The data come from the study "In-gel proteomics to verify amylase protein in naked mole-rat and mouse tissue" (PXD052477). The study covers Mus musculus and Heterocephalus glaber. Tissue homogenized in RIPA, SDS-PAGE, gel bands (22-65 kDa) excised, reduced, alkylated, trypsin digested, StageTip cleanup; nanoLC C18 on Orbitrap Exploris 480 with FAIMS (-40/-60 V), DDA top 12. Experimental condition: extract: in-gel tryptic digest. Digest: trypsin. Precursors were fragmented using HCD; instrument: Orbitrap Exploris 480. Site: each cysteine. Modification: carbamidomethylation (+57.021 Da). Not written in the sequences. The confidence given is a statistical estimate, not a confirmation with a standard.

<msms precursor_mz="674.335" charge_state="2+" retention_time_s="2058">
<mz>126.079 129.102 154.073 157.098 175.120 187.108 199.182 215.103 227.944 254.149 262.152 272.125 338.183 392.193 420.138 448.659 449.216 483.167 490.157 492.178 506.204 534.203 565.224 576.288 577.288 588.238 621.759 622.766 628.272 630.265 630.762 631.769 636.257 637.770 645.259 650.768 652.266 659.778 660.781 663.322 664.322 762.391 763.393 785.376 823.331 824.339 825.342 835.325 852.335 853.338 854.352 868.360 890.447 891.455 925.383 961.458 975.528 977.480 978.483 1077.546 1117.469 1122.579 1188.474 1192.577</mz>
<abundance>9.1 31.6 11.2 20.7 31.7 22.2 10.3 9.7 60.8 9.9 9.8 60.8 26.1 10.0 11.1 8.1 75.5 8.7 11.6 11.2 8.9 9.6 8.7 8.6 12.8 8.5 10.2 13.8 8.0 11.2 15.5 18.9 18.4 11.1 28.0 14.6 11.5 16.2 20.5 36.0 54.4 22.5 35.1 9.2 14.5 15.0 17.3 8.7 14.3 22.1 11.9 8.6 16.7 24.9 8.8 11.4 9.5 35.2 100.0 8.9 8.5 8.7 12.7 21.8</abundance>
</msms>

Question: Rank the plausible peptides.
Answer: GVDVSQVSWQSR (firm)

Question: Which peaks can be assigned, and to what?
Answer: 129.102 a(2), 157.098 b(2), 175.120 y(1), 262.152 y(2), 272.125 b(3), 576.288 y(4), 663.322 y(5), 762.391 y(6), 890.447 y(7), 977.480 y(8)

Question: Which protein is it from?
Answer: Ketohexokinase isoform X1 (Khk, A0AAX6SLF3, Heterocephalus glaber), residues 125 to 136.

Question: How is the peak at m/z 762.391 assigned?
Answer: For m/z 762.391, the assignment is y(6): the last 6 residues (VSWQSR), charge 1+.

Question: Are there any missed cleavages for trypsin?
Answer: No, none.

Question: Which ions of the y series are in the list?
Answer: y1, y2, y4, y5, y6, y7 and y8.